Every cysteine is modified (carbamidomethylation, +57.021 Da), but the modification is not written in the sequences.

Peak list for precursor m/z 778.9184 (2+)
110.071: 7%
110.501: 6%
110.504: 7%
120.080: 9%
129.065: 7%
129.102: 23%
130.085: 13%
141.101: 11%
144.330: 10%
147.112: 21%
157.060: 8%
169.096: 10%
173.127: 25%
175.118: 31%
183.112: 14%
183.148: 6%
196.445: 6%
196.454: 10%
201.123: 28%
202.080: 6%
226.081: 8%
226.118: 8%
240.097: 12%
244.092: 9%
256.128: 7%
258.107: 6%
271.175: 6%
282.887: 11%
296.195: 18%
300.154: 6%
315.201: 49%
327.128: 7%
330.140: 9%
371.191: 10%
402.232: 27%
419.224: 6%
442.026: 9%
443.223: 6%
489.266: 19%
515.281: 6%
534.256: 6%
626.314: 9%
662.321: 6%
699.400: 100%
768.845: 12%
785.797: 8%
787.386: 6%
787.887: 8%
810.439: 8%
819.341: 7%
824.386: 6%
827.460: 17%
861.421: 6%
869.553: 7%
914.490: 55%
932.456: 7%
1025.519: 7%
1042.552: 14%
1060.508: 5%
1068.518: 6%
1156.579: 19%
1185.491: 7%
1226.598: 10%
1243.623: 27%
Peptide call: LSLSNQSQPLSSPAK
Reliability: very high, 99%
Modified residues: none; Molecular formula: C66H113N19O24; Theoretical neutral mass: 1555.8206 Da; Precursor mass error: +1.1 ppm; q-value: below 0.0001; Taxon: Sparus aurata; Residues whose order the peaks leave open: L1-S2, P9-L10, P13-A14
What each peak is: 699.400 [y7]; 914.490 [y9]; 315.201 [y3]; 201.123 [b2]; 402.232 [y4]; 1243.623 [y12]; 173.127 [a2]; 129.102 [y1-H2O]; 147.112 [y1]; 1156.579 [y11]; 489.266 [y5]; 296.195 [b3-H2O]; 827.460 [y8]; 1042.552 [y10]; 183.112 [b2-H2O]; 130.085 [y1-NH3]; 141.101 [internal PA-CO]; 169.096 [internal PA]; 1226.598 [y12-NH3]; 330.140 [internal SNQ]; 626.314 [b6-NH3]; 226.118 [internal QP]; 810.439 [y8-NH3]; 256.128 [internal SPA]; 1025.519 [y10-NH3]; 202.080 [internal SN]; 443.223 [internal LSNQ]; 515.281 [b5]

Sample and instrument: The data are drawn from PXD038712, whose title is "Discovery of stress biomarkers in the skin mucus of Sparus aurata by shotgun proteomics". The sample was prepared from Sparus aurata. Sample details: material: skin mucus; treatment: hypoxia. Digestion: trypsin. Instrument = Q Exactive.